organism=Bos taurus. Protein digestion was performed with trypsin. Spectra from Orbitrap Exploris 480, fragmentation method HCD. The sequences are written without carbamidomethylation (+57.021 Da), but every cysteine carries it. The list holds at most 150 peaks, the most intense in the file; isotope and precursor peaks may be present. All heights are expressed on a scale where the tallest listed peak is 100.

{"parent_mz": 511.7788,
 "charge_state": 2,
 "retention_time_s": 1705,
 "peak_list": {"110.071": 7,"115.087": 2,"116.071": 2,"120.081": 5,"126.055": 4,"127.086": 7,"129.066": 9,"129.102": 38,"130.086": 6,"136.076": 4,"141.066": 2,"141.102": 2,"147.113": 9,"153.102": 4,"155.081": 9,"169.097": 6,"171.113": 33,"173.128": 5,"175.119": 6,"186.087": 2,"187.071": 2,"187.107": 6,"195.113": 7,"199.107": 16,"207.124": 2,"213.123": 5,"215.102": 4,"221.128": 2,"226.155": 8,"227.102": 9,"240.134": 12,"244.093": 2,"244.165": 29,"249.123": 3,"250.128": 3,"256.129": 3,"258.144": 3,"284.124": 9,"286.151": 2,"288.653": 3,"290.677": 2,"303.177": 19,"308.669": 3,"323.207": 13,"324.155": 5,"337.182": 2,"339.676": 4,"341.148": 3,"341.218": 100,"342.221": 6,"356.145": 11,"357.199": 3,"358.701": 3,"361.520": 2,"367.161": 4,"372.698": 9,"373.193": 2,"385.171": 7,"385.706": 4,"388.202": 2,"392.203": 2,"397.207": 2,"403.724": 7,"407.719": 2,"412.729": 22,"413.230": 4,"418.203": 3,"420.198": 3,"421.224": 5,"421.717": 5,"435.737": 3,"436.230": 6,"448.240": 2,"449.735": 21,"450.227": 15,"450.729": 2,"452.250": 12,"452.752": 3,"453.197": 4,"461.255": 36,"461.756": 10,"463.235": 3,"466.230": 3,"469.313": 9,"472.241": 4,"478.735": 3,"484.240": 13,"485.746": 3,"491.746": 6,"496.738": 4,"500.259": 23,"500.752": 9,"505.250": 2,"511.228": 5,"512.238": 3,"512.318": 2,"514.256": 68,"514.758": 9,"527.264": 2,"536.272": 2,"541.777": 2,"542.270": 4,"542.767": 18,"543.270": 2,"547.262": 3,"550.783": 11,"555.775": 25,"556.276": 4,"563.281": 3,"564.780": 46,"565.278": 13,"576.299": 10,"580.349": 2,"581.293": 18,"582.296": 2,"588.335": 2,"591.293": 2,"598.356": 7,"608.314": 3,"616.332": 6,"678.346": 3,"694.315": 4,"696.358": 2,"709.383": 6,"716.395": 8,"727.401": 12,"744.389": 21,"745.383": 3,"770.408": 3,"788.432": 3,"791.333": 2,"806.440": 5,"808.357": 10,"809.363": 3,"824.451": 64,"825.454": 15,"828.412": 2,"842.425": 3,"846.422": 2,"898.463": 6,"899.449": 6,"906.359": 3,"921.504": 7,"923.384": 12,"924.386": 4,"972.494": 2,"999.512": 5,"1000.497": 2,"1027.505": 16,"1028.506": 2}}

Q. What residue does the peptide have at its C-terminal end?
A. Lysine [K].

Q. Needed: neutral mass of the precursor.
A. 1021.543 Da [(m/z − 1.00728) × 2].

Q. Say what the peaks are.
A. 147.113 -> y1, 244.165 -> y2, 341.218 -> y3, 469.313 -> y4, 598.356 -> y5, 727.401 -> y6, 824.451 -> y7, 412.729 -> y7 2+, 921.504 -> y8, 461.255 -> y8 2+, 199.107 -> b2, 129.102 -> y1-H2O, 130.086 -> y1-NH3, 226.155 -> y2-H2O, 323.207 -> y3-H2O, 580.349 -> y5-H2O, 290.677 -> y5-H2O 2+, 709.383 -> y6-H2O, 806.440 -> y7-H2O, 403.724 -> y7-H2O 2+, 452.250 -> y8-H2O 2+, 171.113 -> a2, 324.155 -> PPE internal, 356.145 -> PEE internal, 453.197 -> PPEE internal, 484.240 -> PEEK internal, 581.293 -> PPEEK internal, 678.346 -> PPEEKP internal, 342.221 -> y3 iso1, 413.230 -> y7 2+ iso1, 452.752 -> y8-H2O 2+ iso1, 461.756 -> y8 2+ iso1, 582.296 -> PPEEK internal iso1, 825.454 -> y7 iso1

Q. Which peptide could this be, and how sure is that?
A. TPPEEKPPK - 0.99

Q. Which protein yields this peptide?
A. Rod outer segment membrane protein 1 (ROM1, P52205), residues 337 to 345.